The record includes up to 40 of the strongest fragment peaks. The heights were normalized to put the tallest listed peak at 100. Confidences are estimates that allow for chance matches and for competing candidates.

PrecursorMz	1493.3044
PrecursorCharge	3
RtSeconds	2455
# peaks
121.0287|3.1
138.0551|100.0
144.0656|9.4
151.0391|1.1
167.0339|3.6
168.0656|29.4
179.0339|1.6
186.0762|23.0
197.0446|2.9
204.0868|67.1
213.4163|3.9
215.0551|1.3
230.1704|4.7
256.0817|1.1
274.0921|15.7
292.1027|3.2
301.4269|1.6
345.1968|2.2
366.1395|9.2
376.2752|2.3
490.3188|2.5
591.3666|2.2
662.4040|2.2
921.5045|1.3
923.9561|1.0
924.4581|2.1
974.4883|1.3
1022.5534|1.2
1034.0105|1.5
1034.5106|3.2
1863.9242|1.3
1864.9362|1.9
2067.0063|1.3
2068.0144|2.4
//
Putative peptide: [+229.1629]-DYGNYTC[+57.0215]VATNK[+229.1629] carrying about 2612 Da of N-glycan of unsettled composition, taking the precursor as the M+2 isotope peak
Confidence: 90%
Precursor neutral mass: 4476.891 Da
Marked peaks: 138.0551 = HexNAc fragment, 204.0868 = HexNAc, 168.0656 = HexNAc-2H2O, 186.0762 = HexNAc-H2O, 274.0921 = NeuAc-H2O, 144.0656 = HexNAc fragment, 366.1395 = HexHexNAc, 230.1704 = intact tag, 292.1027 = NeuAc, 1034.5106 = Y1^2 iso1, 490.3188 = y2, 2068.0144 = Y1 iso1, 376.2752 = y1, 345.1968 = b1, 662.4040 = y4, 591.3666 = y3, 1864.9362 = Y0 iso1, 1034.0105 = Y1^2, 921.5045 = y6, 1863.9242 = Y0, 2067.0063 = Y1, 1022.5534 = y7

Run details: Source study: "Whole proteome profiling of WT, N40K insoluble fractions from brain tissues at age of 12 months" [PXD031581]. Taxonomy: Mus musculus. Sample conditions: run type: fraction series; material: hippocampus; time: 12 months of age; extract: RIPA-insoluble fraction (8 M urea, 2% SDS); tmt mix: wild type and N40K transgenic; fraction: 35. The protease here was trypsin. These are HCD spectra acquired on Q Exactive HF.